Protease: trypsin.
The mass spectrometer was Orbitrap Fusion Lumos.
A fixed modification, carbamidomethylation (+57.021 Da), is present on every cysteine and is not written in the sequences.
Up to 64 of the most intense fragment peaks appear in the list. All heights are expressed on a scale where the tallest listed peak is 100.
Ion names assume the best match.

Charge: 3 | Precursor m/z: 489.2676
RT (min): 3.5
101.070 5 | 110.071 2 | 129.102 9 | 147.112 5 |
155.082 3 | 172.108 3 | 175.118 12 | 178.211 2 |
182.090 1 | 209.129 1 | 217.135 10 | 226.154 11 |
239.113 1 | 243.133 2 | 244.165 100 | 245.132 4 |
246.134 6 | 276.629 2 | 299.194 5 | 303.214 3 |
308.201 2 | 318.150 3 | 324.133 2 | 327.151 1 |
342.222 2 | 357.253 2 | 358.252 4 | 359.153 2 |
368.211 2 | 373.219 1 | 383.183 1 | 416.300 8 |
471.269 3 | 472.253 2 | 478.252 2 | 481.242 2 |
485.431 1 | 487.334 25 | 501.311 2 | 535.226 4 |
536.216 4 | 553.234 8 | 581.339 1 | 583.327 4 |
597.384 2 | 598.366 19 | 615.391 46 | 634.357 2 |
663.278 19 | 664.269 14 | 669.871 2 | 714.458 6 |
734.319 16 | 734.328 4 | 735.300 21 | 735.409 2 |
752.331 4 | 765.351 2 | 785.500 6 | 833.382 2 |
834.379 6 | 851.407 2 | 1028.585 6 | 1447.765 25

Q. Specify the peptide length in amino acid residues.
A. 13 residues in total.

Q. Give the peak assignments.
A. 101.070 is a(1) | 110.071 is imm H | 172.108 is a(2) | 175.118 is y(1) | 182.090 is b(2)-H2O | 239.113 is internal TH | 303.214 is y(2) | 308.201 is y(5)++ | 416.300 is y(3) | 487.334 is y(4) | 535.226 is b(5)-H2O | 536.216 is b(5)-NH3 | 553.234 is b(5) | 583.327 is y(10)++ | 598.366 is y(5)-NH3 | 615.391 is y(5) | 663.278 is b(6)-H2O | 664.269 is b(6)-NH3 | 714.458 is y(6) | 734.319 is b(7)-H2O | 735.300 is b(7)-NH3 | 752.331 is b(7) | 785.500 is y(7) | 833.382 is b(8)-H2O | 834.379 is b(8)-NH3 | 851.407 is b(8) | 1028.585 is y(9)

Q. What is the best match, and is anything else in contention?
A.
#1 QATHDQAVQALKR (99%)

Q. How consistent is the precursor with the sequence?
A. +0.8 ppm, based on a calculated m/z of 489.2672.

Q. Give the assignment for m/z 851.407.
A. Identity of m/z 851.407: b(8) - the first 8 residues (QATHDQAV), charge 1+.